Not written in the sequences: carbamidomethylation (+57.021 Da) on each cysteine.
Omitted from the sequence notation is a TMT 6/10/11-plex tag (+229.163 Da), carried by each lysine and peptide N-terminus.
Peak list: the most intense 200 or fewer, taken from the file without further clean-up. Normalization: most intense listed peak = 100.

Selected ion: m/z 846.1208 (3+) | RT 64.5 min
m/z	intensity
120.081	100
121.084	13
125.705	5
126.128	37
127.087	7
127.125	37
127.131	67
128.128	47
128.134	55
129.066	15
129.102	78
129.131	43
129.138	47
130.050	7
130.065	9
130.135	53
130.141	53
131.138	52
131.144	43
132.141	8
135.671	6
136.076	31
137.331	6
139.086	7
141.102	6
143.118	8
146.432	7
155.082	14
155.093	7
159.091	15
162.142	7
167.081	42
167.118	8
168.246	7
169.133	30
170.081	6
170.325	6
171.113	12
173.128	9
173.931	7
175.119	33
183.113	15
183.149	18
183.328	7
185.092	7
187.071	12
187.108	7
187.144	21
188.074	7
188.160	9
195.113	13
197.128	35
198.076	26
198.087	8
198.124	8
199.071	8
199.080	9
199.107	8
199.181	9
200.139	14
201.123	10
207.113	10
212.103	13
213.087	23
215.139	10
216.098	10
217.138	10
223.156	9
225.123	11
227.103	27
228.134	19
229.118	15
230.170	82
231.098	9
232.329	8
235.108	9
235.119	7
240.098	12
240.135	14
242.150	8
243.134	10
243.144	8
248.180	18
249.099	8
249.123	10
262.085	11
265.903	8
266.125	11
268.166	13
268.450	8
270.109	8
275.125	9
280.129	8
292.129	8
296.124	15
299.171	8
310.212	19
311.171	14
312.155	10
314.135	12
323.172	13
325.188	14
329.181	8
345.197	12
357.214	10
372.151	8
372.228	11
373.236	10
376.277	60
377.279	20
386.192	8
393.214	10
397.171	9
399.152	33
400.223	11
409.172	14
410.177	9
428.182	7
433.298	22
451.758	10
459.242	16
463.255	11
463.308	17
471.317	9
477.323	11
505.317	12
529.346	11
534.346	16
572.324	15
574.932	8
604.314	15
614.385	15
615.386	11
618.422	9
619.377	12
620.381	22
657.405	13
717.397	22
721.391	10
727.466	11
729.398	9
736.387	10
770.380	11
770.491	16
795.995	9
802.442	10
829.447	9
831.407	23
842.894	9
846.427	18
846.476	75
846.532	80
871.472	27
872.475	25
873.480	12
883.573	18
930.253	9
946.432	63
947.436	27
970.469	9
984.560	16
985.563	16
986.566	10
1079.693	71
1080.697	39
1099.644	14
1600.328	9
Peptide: DNLGSDDPEGDIPVLLQAVLAR
Estimated confidence: 99%
Molecular formula: C107[13C]4H183N28[15N]O38; Monoisotopic mass: 2535.3383 Da; Precursor error: +0.9 ppm; Backbone bonds with an ion: 11 of 21; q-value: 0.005; Organism: Rattus norvegicus
Labelled peaks: y1 +R (175.119); y5 (529.346); y6 +Q (657.405); y7 +L (770.491); y8 +L (883.573); y10 +PV (1079.693); b1 +D (345.197); b2 +N (459.242); b3 +L (572.324); b6 +GSD (831.407); b7 +D (946.432); cleaved tag (230.170); tag reporter (126.128); tag reporter (127.125); tag reporter (127.131); tag reporter (128.128); tag reporter (128.134); tag reporter (129.131); tag reporter (129.138); tag reporter (130.135); tag reporter (130.141); tag reporter (131.138); tag reporter (131.144); tag reporter+i (132.141); b7+i (947.436); y10+i (1080.697)

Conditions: Sample organism: Rattus norvegicus. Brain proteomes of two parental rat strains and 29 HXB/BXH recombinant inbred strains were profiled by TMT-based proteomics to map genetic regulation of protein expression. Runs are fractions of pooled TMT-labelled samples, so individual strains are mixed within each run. Proteolytic enzyme: trypsin. Instrument: Orbitrap Fusion; fragmentation: HCD.